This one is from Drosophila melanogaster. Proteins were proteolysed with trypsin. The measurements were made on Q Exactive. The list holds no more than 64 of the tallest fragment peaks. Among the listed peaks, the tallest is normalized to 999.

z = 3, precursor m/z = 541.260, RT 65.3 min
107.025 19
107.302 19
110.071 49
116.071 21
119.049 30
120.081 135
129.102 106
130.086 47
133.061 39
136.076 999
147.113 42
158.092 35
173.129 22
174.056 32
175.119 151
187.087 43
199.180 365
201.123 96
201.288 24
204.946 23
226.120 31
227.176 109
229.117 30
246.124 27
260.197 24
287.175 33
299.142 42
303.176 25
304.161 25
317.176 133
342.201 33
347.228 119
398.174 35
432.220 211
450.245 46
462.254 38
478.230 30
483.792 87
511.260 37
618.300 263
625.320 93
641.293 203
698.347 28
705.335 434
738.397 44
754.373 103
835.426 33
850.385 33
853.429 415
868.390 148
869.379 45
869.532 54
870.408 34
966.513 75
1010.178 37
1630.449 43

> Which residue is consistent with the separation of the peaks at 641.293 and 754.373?
Measured gap 113.080 versus residue mass 113.084: a match to leucine or isoleucine (L/I).

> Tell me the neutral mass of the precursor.
By the relation M = (m/z − 1.00728) × 3, M is 1620.758 Da.

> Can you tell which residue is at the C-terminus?
R, arginine.

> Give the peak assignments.
175.119 y1 +R; 304.161 y2 +E; 432.220 y3 +Q; 618.300 y4 +W; 705.335 y5 +S; 868.390 y6 +Y; 641.293 b5; 754.373 b6 +L; 158.092 y1-17; 850.385 y6-18; 226.120 b2-18; 398.174 int. YYA; 136.076 Imm-Y

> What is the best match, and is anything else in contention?
DKYYALYSWQER
Match confidence: high, 98%

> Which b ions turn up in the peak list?
b5 and b6.

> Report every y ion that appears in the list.
y1, y2, y3, y4, y5 and y6.

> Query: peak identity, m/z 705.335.
The ion y5 accounts for m/z 705.335: the last 5 residues (SWQER), charge 1+.

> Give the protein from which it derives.
Dynein heavy chain at 62B (Dhc62B, Q7KVA7), residues 415 to 426.